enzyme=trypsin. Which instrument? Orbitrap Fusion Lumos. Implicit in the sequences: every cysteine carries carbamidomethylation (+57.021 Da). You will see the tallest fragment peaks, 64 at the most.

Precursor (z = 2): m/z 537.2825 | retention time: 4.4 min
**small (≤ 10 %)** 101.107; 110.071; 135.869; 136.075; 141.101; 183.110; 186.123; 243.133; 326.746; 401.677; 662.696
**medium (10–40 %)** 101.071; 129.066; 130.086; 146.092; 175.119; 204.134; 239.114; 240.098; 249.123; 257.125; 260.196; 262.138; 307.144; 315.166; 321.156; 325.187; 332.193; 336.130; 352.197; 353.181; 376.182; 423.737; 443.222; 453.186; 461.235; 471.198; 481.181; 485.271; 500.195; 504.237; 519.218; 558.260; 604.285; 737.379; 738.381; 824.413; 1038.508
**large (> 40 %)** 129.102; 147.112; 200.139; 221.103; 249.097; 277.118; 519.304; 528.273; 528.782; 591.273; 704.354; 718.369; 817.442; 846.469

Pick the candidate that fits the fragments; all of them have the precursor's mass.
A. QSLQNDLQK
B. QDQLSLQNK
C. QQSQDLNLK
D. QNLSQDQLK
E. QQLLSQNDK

E. Matched b and y ion counts: 1 for A, 1 for B, 4 for C, 4 for D and 8 for E.

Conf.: confident
Peak labels: 101.071 [a1+]; 101.107 [imm. K]; 129.102 [y1-H2O+]; 130.086 [y1-NH3+]; 147.112 [y1+]; 239.114 [b2-H2O+]; 240.098 [b2-NH3+]; 257.125 [b2+]; 262.138 [y2+]; 352.197 [b3-H2O+]; 353.181 [b3-NH3+]; 376.182 [y3+]; 443.222 [int LSQN]; 504.237 [y4+]; 528.273 [prec-H2O++]; 591.273 [y5+]; 704.354 [y6+]; 817.442 [y7+]